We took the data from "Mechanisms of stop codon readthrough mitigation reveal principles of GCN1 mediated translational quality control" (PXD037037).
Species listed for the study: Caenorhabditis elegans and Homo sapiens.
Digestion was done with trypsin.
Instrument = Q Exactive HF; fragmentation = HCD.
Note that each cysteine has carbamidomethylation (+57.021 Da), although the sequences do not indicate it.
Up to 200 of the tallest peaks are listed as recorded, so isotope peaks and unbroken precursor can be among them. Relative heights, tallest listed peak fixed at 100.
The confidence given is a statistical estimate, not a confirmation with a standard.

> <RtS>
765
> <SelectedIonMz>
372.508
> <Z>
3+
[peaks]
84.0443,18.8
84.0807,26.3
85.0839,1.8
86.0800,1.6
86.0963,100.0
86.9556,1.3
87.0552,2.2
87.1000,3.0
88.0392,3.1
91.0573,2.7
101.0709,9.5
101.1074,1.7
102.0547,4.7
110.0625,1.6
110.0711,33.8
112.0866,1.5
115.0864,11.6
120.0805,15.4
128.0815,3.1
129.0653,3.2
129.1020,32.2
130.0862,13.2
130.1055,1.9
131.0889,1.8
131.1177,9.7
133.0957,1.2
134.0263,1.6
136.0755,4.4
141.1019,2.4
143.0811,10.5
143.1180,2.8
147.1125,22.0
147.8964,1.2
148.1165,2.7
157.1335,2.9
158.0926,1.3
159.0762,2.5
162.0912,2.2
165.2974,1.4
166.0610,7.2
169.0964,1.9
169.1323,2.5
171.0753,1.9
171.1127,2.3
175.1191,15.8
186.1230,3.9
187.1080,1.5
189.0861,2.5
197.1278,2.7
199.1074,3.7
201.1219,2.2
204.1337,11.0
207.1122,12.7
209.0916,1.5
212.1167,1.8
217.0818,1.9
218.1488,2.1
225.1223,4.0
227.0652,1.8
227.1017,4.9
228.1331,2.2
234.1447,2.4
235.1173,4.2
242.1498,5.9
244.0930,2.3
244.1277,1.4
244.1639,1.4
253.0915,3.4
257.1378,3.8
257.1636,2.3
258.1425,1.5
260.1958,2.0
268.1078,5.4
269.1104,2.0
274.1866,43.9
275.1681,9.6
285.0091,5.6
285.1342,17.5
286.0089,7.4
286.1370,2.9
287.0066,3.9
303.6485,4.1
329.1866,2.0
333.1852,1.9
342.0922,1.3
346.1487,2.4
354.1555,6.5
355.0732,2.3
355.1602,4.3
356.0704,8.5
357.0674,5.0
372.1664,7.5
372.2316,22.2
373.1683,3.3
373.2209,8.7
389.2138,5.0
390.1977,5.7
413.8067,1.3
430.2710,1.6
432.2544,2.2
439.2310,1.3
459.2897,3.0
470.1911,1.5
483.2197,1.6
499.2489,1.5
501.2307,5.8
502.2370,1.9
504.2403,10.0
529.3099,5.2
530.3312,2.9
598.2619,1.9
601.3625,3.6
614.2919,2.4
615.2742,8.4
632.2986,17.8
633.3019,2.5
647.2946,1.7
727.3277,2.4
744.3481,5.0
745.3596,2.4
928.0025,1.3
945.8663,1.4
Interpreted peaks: 147.1125: y1+ +K, 204.1337: y2+ +G, 275.1681: y3+ +A, 390.1977: y4+ +D, 647.2946: y6+ +EQ, 744.3481: y7+ +P, 235.1173: b4++, 598.2619: b5+ +E, 129.1020: y1-H2O+, 130.0862: y1-NH3+, 186.1230: y2-H2O+, 187.1080: y2-NH3+, 501.2307: y5-NH3+, 727.3277: y7-NH3+, 354.1555: b3-H2O+, 207.1122: a2+, 244.0930: int DAG, 355.1602: int PEQ, 84.0443: immonium E-H2O, 84.0807: immonium K-NH3, 88.0392: immonium D, 101.0709: immonium Q, 101.1074: immonium K, 102.0547: immonium E, 110.0711: immonium H, 120.0805: immonium F, 85.0839: immonium K-NH3 13C, 130.1055: y1-H2O+ 13C, 131.0889: y1-NH3+ 13C, 148.1165: y1+ 13C, 502.2370: y5-NH3+ 13C
Top hit: SFHPEQDAGK
Probability correct: 99%
PTMs: none
Theoretical neutral mass: 1114.5043 Da
Matched intensity: 35%
Cleavages seen: 7 of 9
Observed mass: 1114.502 Da
Residues the ladder does not order: S1-H3